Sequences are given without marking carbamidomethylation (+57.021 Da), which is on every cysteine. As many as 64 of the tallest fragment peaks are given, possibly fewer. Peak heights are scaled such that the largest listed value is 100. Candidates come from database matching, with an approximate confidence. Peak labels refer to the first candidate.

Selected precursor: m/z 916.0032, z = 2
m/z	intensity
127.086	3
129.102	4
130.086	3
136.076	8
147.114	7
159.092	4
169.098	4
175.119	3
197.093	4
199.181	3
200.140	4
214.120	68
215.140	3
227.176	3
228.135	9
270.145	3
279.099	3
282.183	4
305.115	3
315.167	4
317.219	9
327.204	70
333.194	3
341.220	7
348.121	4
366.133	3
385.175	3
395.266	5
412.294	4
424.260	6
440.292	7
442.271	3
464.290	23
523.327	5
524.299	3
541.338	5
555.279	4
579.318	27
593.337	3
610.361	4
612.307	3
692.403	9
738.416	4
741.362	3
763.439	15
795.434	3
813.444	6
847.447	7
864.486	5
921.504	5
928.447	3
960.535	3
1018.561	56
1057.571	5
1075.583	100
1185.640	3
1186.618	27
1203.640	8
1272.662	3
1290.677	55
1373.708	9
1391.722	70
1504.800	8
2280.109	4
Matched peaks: 147.114: y1 | 317.219: y3 | 464.290: y4 | 579.318: y5 | 692.403: y6 | 763.439: y7 | 864.486: y8 | 921.504: y9 | 1018.561: y10 | 1075.583: y11 | 1203.640: y12 | 1290.677: y13 | 1391.722: y14 | 1504.800: y15 | 214.120: b2 | 327.204: b3 | 440.292: b4 | 541.338: b5 | 813.444: b8 | 129.102: y1-H2O | 130.086: y1-NH3 | 1057.571: y11-H2O | 1185.640: y12-H2O | 1186.618: y12-NH3 | 1272.662: y13-H2O | 1373.708: y14-H2O | 197.093: b2-NH3 | 523.327: b5-H2O | 610.361: b6-H2O | 738.416: b7-H2O | 795.434: b8-H2O | 412.294: a4 | 199.181: internal-LL-CO | 200.140: internal-NL-CO | 215.140: internal-LT | 227.176: internal-LL | 228.135: internal-NL | 341.220: internal-NLL | 442.271: internal-NLLT | 555.279: internal-PGTAID
Match: VNLLTSQGPGTAIDFGLK (very strong, 99%)
Formula: C82H135N21O26
Calculated mass: 1829.9887 Da
Mass error: +1.7 ppm
Bonds covered: 15 of 17
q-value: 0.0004
Observed mass: 1829.992 Da

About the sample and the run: organism=Enterobacter cloacae. Recorded for this sample: strain: ATCC 23355; material: cell lysate; extract: streptavidin enrichment of click-labelled proteins. The digest was prepared with trypsin. Mass spectrometer: Q Exactive Plus. Peaks come from MaxQuant's processed lists, in which most multiply charged fragments are given as 1+.